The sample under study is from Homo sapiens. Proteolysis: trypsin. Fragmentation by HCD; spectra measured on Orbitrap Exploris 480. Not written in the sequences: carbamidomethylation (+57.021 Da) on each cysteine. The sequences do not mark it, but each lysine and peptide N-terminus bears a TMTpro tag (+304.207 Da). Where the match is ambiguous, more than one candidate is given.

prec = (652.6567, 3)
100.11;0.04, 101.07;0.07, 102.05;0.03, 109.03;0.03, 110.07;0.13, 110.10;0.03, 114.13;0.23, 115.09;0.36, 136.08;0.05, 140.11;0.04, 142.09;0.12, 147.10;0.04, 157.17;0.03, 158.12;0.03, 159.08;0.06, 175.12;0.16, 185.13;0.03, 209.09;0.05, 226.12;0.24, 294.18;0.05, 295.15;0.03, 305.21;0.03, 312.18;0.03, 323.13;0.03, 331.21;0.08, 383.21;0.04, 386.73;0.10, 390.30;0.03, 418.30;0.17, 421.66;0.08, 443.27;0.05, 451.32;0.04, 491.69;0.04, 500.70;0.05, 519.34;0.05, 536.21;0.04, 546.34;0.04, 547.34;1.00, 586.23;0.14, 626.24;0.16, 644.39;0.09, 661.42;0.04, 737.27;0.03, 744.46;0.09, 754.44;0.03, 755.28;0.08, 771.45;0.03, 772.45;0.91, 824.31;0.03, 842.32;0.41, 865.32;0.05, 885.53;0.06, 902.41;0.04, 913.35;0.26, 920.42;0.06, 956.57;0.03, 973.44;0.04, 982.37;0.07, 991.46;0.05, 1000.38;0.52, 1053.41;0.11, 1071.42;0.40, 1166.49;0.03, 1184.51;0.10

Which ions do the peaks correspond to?
175.12 is y1 +R, 312.18 is y2 +H, 383.21 is y3 +A, 626.24 is y4 +Y[Phospho], 755.28 is y5 +E, 842.32 is y6 +S, 421.66 is y6 2+, 913.35 is y7 +A, 1000.38 is y8 +S, 500.70 is y8 2+, 1071.42 is y9 +A, 536.21 is y9 2+, 1184.51 is y10 +I, 418.30 is b1 +L, 547.34 is b2 +E, 644.39 is b3 +P, 772.45 is b4 +Q, 885.53 is b5 +I, 956.57 is b6 +A, 295.15 is y2-NH3, 737.27 is y5-H2O, 824.31 is y6-H2O, 982.37 is y8-H2O, 491.69 is y8-H2O 2+, 1053.41 is y9-H2O, 1166.49 is y10-H2O, 754.44 is b4-H2O, 390.30 is a1, 519.34 is a2, 744.46 is a4, 159.08 is internal AS, 185.13 is internal IA, 226.12 is internal PQ, 101.07 is imm Q, 102.05 is imm E, 110.07 is imm H, 136.08 is imm Y, 305.21 is tag ion

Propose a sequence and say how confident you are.
LEPQIASASEY[Phospho]AHR
Match probability: 99%

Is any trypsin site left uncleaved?
No.

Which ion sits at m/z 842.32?
That peak, m/z 842.32, is y6: the last 6 residues (SEYAHR), charge 1+.